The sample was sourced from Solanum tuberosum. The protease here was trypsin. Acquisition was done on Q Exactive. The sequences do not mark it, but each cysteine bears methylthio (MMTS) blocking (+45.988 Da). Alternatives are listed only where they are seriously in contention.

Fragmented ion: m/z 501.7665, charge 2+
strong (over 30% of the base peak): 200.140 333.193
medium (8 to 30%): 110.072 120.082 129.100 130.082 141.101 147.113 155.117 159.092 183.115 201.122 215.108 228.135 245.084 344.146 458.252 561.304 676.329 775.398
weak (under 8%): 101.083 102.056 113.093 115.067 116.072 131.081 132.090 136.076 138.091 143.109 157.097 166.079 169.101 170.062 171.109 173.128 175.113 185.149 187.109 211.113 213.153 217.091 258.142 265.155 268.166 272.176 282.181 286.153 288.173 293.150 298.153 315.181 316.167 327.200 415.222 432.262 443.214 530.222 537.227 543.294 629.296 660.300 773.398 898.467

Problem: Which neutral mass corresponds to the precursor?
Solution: It is 1001.518 Da, since (m/z − 1.00728) × 2 gives that value.

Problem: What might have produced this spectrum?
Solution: NLVDEVWK
Estimated confidence: confident, 99%
Other contenders: n/a

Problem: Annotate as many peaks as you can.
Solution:
102.056 → E immonium
147.113 → y1
159.092 → W immonium
200.140 → a2
228.135 → b2
286.153 → internal-VW
315.181 → y2-18
316.167 → y2-17
327.200 → b3
333.193 → y2
344.146 → internal-VDE
432.262 → y3
443.214 → internal-VDEV
530.222 → internal-DEVW
543.294 → y4-18
561.304 → y4
676.329 → y5
775.398 → y6

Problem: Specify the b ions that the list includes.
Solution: b2 and b3.

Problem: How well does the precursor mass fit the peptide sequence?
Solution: Compared with the calculated m/z (501.7664), the error amounts to +0.3 ppm.

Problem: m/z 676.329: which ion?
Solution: m/z 676.329 is labelled y5, which refers to the last 5 residues (DEVWK), charge 1+.